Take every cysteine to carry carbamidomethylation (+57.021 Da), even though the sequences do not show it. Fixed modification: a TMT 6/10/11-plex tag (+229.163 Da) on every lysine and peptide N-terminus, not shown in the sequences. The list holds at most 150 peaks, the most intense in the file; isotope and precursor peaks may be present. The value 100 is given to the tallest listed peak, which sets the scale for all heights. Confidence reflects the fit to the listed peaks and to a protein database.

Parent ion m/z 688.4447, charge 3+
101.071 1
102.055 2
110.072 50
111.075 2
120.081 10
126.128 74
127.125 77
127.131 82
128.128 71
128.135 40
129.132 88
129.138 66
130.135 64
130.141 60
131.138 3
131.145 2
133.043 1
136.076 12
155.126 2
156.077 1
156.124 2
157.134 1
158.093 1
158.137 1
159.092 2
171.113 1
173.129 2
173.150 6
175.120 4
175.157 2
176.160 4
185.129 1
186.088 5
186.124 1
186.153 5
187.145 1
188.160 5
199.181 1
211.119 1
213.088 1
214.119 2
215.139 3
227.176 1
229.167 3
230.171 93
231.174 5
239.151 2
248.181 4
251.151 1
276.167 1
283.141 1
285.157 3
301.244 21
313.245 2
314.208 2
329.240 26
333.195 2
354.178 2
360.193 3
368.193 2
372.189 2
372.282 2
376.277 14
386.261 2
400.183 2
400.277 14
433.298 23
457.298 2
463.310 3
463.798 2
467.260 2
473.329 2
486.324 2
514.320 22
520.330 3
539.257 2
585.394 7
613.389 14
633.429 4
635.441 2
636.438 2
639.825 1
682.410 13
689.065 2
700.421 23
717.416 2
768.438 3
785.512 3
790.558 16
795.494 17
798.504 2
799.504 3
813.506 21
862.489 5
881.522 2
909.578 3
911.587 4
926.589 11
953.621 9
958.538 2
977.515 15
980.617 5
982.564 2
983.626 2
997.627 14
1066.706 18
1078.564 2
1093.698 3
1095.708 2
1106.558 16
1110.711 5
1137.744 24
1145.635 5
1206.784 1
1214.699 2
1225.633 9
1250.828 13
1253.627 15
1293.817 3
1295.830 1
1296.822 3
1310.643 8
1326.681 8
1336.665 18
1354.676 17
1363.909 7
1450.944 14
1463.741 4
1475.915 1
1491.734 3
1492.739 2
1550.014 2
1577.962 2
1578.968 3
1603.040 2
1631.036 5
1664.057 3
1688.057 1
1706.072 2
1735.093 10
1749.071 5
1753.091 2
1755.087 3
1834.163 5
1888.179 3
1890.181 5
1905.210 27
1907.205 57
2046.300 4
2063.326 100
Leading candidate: VANVSLLALYKGK 99%
Modified residues: only the fixed ones
Elemental formula: C88[13C]12H170N19[15N]3O23
Calculated mass: 2062.3123 Da
Backbone bonds with an ion: 12 of 12
Observed mass: 2062.312 Da
Residues the ladder does not order: none
Labelled peaks: 126.128 = reporter ion, 127.125 = reporter ion, 127.131 = reporter ion, 128.128 = reporter ion, 128.135 = reporter ion, 129.132 = reporter ion, 129.138 = reporter ion, 130.135 = reporter ion, 130.141 = reporter ion, 131.138 = reporter ion, 131.145 = reporter ion, 136.076 = Imm-Y, 230.171 = cleaved tag, 231.174 = cleaved tag 13C, 285.157 = internal-ANV, 301.244 = a1, 314.208 = internal-SLL, 329.240 = b1, 372.189 = internal-ANVS, 372.282 = a2, 376.277 = y1, 400.277 = b2, 433.298 = y2, 486.324 = a3, 514.320 = b3, 585.394 = a4, 613.389 = b4, 682.410 = b5-H2O, 700.421 = b5, 785.512 = a6, 790.558 = y3, 795.494 = b6-H2O, 813.506 = b6, 926.589 = b7, 953.621 = y4, 997.627 = b8, 1066.706 = y5, 1110.711 = b9, 1137.744 = y6, 1250.828 = y7, 1363.909 = y8, 1450.944 = y9, 1550.014 = y10, 1603.040 = a11, 1631.036 = b11, 1664.057 = y11, 1688.057 = b12, 1735.093 = y12, 2063.326 = parent

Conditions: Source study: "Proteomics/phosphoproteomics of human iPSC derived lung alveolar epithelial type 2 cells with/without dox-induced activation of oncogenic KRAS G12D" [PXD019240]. The sample was taken from Homo sapiens. The sample: strain: iPSC line with NKX2-1 GFP and SFTPC tdTomato reporters; material: iPSC-derived alveolar epithelial type 2 cells; genotype: doxycycline-inducible KRAS G12D in AAVS1; extract: whole proteome; tmt mix: doxycycline vs vehicle. Digestion: trypsin. Recorded on Q Exactive HF-X. Charge deconvolution was applied to those fragments whose charge was readable.